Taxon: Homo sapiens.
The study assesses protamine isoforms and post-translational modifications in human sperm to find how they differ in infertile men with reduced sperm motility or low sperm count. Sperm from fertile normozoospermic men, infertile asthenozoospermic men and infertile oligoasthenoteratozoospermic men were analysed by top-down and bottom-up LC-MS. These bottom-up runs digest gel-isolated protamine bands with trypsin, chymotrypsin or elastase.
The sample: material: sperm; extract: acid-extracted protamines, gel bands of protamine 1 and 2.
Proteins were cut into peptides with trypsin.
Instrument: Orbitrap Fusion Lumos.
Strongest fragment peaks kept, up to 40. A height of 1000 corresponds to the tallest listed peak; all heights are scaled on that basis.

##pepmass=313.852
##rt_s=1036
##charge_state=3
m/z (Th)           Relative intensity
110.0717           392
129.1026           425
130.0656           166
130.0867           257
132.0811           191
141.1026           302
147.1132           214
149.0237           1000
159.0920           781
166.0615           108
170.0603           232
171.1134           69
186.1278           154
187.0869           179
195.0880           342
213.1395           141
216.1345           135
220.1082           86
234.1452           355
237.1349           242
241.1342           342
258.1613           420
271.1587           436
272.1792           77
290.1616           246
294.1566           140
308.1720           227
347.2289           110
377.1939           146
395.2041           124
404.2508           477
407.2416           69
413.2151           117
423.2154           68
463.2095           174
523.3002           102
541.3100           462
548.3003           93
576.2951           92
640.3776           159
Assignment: LWVHGLSK (confident)
Molecular formula: C45H70N12O10 | Intensity explained: 57% | Bond coverage: 6 of 7 | Observed mass: 938.534 Da | Residues the ladder does not order: L1-W2
Peaks accounted for:
- 110.0717: imm. H
- 129.1026: y1-H2O
- 130.0867: y1-NH3
- 147.1132: y1
- 159.0920: imm. W
- 171.1134: int GL
- 195.0880: int HG
- 216.1345: y2-H2O
- 234.1452: y2
- 237.1349: int VH
- 271.1587: y5^2
- 272.1792: a2
- 294.1566: int VHG
- 308.1720: int HGL
- 347.2289: y3
- 395.2041: int HGLS
- 404.2508: y4
- 407.2416: int VHGL
- 423.2154: int WVH
- 523.3002: y5-H2O
- 541.3100: y5
- 640.3776: y6